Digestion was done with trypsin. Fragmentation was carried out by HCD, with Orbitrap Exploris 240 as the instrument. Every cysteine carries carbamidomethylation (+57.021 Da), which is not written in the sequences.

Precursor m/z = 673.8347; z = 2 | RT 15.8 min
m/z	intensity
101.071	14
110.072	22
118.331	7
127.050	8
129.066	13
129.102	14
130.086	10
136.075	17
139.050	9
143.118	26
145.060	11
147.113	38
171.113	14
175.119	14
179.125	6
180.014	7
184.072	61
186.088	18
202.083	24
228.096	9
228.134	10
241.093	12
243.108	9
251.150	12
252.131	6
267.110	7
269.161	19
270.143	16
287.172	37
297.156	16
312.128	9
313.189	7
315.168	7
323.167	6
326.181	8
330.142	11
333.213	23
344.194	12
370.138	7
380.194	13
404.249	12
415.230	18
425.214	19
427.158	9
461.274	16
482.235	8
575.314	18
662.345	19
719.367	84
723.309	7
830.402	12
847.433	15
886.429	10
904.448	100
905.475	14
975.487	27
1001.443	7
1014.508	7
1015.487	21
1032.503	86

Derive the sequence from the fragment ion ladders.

The precursor sits at m/z 673.8347 with charge 2+, so the neutral mass is 1345.655 Da.

y ions in order from the C-terminus, measured from water plus a proton (19.018):
y1 147.113: +128.095 = K
y3 333.213: +186.100 = maybe S + V; order not shown
y4 404.249: +71.036 = A
y5 461.274: +57.025 = G
y6 575.314: +114.040 = N
y7 662.345: +87.031 = S
y8 719.367: +57.022 = G
y9 847.433: +128.066 = Q
y10 904.448: +57.015 = G
y11 975.487: +71.039 = A
y12 1032.503: +57.016 = G
MH+ exceeds the last y ion by 314.16, corresponding to maybe K + W; order not shown

Beginning at a proton (1.007), read the b ions from the N-terminus:
b2 145.060: +144.053 = maybe G + S; order not shown
b3 202.083: +57.023 = G
b4 315.168: +113.085 = L/I

Sequence with mass gaps: [144.053]GLGAGQGSNGA[186.100]K. Each L may be isoleucine.

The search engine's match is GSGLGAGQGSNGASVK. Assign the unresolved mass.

Gap 144.053 -> GS (144.053)
Gap 186.100 -> SV (186.100)
The whole peptide comes to 1345.659 Da, against 1345.655 measured.

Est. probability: 99%
Peak assignments:
  101.07 imm(Q)
  127.05 b2-H2O
  129.07 internal-GA
  129.10 y1-H2O
  130.09 y1-NH3
  143.12 internal-GL-CO
  145.06 b2
  147.11 y1
  171.11 internal-GL
  184.07 b3-H2O
  186.09 internal-GQ
  202.08 b3
  228.13 internal-GLG
  243.11 internal-GQG
  287.17 a4
  297.16 b4-H2O
  315.17 b4
  330.14 internal-GQGS
  333.21 y3
  404.25 y4
  425.21 b6-H2O
  461.27 y5
  482.24 b7-H2O
  575.31 y6
  662.35 y7
  719.37 y8
  830.40 y9-NH3
  847.43 y9
  886.43 y10-H2O
  904.45 y10
  975.49 y11
  1014.51 y12-H2O
  1015.49 y12-NH3
  1032.50 y12